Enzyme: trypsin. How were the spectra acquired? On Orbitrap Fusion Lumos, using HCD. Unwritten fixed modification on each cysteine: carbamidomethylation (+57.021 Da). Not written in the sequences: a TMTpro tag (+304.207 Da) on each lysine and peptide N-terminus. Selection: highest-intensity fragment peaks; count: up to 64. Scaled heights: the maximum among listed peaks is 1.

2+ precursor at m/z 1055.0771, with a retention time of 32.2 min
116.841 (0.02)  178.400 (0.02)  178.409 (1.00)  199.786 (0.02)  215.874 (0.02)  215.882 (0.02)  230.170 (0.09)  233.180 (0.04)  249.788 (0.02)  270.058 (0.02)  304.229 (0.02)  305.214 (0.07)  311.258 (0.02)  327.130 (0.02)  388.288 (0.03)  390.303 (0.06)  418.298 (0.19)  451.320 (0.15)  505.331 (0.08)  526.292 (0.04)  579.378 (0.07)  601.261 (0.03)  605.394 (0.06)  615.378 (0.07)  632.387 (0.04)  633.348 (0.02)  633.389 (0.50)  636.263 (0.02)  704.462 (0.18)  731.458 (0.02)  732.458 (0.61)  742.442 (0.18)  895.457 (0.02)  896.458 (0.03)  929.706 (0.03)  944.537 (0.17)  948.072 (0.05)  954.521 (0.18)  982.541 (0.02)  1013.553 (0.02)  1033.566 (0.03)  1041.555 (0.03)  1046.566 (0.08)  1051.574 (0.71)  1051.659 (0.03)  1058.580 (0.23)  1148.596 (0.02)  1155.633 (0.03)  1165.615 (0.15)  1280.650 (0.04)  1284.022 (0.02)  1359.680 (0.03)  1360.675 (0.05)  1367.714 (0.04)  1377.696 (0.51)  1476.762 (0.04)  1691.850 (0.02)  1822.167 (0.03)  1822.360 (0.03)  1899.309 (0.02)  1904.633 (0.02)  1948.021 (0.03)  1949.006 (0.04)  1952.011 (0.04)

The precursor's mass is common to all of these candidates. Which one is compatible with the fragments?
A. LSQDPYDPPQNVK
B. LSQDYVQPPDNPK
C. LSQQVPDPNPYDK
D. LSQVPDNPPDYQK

Chosen: D (LSQVPDNPPDYQK). Series b and y, matched ions: 6 for A, 6 for B, 6 for C and 19 for D.

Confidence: very strong
Annotated peaks:
305.214 intact tag
327.130 internal PDN
390.303 a1
418.298 b1
451.320 y1
505.331 b2
526.292 y6++
579.378 y2
601.261 internal PPDYQ
605.394 a3
615.378 b3-H2O
633.389 b3
636.263 internal PDNPPD
704.462 a4
732.458 b4
742.442 y3
944.537 b6
954.521 y5
1033.566 y6-H2O
1041.555 b7-NH3
1046.566 precursor-NH3++
1051.574 y6
1058.580 b7
1148.596 y7-NH3
1155.633 b8
1165.615 y7
1280.650 y8
1359.680 y9-H2O
1360.675 y9-NH3
1367.714 b10
1377.696 y9
1476.762 y10
1691.850 y12